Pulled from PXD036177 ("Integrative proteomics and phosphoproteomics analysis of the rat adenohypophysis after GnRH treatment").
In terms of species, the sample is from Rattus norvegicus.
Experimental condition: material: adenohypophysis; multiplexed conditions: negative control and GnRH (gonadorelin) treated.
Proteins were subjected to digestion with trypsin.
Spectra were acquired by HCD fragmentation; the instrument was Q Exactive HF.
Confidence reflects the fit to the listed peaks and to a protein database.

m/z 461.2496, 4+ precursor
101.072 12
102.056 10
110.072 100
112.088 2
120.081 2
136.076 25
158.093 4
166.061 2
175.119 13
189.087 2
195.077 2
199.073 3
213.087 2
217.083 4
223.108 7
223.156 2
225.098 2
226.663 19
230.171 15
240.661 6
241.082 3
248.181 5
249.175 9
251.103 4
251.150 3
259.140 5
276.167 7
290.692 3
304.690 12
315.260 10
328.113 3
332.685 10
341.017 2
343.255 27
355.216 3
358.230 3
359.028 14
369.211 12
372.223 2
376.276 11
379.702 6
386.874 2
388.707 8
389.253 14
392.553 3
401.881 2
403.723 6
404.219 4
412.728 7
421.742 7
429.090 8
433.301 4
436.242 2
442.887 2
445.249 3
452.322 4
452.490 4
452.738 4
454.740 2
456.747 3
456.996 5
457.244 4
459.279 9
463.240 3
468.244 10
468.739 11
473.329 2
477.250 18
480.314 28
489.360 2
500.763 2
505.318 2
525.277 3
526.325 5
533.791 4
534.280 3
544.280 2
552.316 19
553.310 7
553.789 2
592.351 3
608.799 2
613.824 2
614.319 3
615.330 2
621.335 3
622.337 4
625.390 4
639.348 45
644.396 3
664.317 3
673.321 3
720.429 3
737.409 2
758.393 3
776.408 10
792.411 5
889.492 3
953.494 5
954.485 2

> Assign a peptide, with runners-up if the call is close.
1. (+229.16)-IHQESELHSYLTR	99%

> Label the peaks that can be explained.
[(101.072, "Imm-Q"), (102.056, "Imm-E"), (110.072, "Imm-H"), (112.088, "Imm-R-NH3"), (136.076, "Imm-Y"), (158.093, "y1-NH3"), (175.119, "y1"), (189.087, "ES-CO internal"), (199.073, "ES-H2O internal"), (217.083, "ES internal"), (223.108, "SY-CO internal"), (223.156, "LH-CO internal"), (225.098, "HS internal"), (230.171, "cleaved tag"), (240.661, "b2++"), (251.103, "SY internal"), (251.150, "LH internal"), (259.140, "y2-NH3"), (276.167, "y2"), (304.690, "b3++"), (315.260, "a1"), (343.255, "b1"), (369.211, "b4++"), (372.223, "y3-NH3"), (379.702, "y6-H2O++"), (388.707, "y6++"), (389.253, "y3"), (401.881, "b8+++"), (403.723, "b5-H2O++"), (404.219, "b5-NH3++"), (412.728, "b5++"), (436.242, "y7-H2O++"), (445.249, "y7++"), (452.322, "a2"), (456.747, "parent-H2O++++"), (456.996, "parent-NH3++++"), (457.244, "parent-NH3++++ isotope"), (468.244, "b6-H2O++"), (468.739, "b6-NH3++"), (477.250, "b6++"), (480.314, "b2"), (500.763, "y8-H2O++"), (525.277, "b7-NH3++"), (533.791, "b7++"), (544.280, "y9-H2O++"), (552.316, "y4"), (608.799, "y10-H2O++"), (621.335, "y5-H2O"), (639.348, "y5"), (673.321, "y11-NH3++"), (737.409, "b4"), (758.393, "y6-H2O"), (776.408, "y6"), (889.492, "y7"), (953.494, "b6")]

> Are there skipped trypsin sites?
No, none.